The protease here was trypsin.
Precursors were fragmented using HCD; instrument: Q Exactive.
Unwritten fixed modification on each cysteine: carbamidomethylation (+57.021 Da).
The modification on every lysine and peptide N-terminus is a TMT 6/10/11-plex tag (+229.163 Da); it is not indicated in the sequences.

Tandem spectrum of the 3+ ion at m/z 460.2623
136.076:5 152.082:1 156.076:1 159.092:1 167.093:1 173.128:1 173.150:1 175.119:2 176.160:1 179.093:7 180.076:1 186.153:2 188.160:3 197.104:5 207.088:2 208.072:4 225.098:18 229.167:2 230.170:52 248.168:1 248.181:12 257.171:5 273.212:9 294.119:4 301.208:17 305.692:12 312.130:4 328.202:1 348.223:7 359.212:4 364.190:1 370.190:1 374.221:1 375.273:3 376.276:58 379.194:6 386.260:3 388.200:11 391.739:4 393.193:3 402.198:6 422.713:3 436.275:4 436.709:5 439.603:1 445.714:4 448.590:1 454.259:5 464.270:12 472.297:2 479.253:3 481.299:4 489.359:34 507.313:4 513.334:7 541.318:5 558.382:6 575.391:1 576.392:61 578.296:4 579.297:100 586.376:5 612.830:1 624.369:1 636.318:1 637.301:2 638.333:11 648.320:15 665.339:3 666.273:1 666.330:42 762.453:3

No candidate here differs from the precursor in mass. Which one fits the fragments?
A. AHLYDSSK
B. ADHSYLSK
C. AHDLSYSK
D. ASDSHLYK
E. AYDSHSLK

E
Matched ions (b and y): 2 for A, 4 for B, 2 for C, 2 for D and 9 for E.

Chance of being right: 99%
Marked peaks: 136.076 is Y immonium | 197.104 is internal SH-CO | 207.088 is internal SH-H2O | 225.098 is internal SH | 230.170 is tag ion | 273.212 is a1 | 294.119 is internal SHS-H2O | 301.208 is b1 | 312.130 is internal SHS | 348.223 is y4-H2O²⁺ | 376.276 is y1 | 391.739 is y5-H2O²⁺ | 393.193 is b5-H2O²⁺ | 402.198 is b5²⁺ | 436.275 is a2 | 436.709 is b6-H2O²⁺ | 445.714 is b6²⁺ | 454.259 is parent-H2O³⁺ | 464.270 is b2 | 489.359 is y2 | 558.382 is y3-H2O | 576.392 is y3 | 579.297 is b3 | 638.333 is a4 | 648.320 is b4-H2O | 666.330 is b4